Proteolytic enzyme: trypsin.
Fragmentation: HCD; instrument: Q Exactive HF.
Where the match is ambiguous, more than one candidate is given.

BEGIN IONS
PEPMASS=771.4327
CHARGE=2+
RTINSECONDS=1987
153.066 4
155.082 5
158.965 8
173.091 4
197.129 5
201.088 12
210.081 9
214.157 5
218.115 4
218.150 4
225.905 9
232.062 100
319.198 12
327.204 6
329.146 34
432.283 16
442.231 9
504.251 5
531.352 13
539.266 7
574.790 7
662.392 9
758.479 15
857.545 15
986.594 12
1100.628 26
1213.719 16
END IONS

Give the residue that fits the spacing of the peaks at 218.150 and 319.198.
The gap is 101.048, which matches threonine (T), residue mass 101.048.

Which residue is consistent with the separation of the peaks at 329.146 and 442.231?
They sit 113.085 apart, and that matches leucine or isoleucine (L/I) (residue mass 113.084).

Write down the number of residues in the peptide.
A total of 14 residues.

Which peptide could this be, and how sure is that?
AEQLNEVNIVITAK 99%

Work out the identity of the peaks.
218.150  y2 +AK
319.198  y3 +T
432.283  y4 +I
531.352  y5 +V
758.479  y7 +NI
857.545  y8 +V
986.594  y9 +E
1100.628  y10 +N
1213.719  y11 +L
201.088  b2 +AE
329.146  b3 +Q
442.231  b4 +L
662.392  y12-H2O++
173.091  a2
327.204  internal VNI

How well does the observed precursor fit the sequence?
That is an error of +3.1 ppm, since the calculated m/z is 771.4303.

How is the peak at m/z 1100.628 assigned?
The signal at m/z 1100.628 is annotated y10: the last 10 residues (NEVNIVITAK), charge 1+.